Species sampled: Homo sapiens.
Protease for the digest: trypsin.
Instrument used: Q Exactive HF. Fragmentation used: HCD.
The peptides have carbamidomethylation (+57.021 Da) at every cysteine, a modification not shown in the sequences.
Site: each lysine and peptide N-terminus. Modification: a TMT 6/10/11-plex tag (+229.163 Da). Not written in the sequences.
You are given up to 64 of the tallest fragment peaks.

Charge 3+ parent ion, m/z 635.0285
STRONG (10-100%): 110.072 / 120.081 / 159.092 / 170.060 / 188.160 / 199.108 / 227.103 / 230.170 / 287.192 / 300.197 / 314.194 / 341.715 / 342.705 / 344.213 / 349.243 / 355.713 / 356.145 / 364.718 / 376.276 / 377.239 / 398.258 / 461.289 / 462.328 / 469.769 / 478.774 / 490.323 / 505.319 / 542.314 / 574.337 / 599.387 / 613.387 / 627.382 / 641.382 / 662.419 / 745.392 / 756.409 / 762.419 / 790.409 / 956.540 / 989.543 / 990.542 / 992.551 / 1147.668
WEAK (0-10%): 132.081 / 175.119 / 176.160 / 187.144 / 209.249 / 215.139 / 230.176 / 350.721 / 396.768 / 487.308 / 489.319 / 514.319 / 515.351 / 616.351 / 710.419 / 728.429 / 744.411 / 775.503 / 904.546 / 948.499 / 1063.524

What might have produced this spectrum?
GGPTVDPEELFRK (0.99)

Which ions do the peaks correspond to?
  120.08 imm. F
  230.17 intact tag
  287.19 b1
  344.21 b2
  356.15 internal PEE
  376.28 y1
  396.77 y4++
  461.29 y5++
  514.32 a4
  515.35 y2-NH3
  542.31 b4
  574.34 y7++
  613.39 a5
  641.38 b5
  662.42 y3-NH3
  756.41 b6
  775.50 y4-NH3
  904.55 y5-NH3
  1147.67 y7

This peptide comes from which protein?
DnaJ homolog subfamily A member 3, mitochondrial (DNAJA3, Q96EY1), residues 176 to 188.

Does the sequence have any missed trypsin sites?
1, located after R12.